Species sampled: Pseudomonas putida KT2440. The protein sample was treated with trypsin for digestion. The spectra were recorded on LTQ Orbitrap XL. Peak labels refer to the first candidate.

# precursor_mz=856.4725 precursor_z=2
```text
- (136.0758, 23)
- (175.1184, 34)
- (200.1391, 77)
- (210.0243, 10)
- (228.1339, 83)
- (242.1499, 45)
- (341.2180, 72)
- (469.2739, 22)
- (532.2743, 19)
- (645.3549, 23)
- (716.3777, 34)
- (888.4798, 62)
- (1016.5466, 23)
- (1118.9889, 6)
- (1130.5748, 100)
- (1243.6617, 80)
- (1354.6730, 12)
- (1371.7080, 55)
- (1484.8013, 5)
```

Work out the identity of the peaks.
175.1184 -> y1, 200.1391 -> a2, 228.1339 -> b2, 242.1499 -> internal LQ, 341.2180 -> b3, 469.2739 -> b4, 532.2743 -> y4, 645.3549 -> y5, 888.4798 -> y8, 1016.5466 -> y9, 1130.5748 -> y10, 1243.6617 -> y11, 1371.7080 -> y12, 1484.8013 -> y13

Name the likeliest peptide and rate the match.
NLLQLNQGSVIELDR
Confidence: 0.99
Also possible: -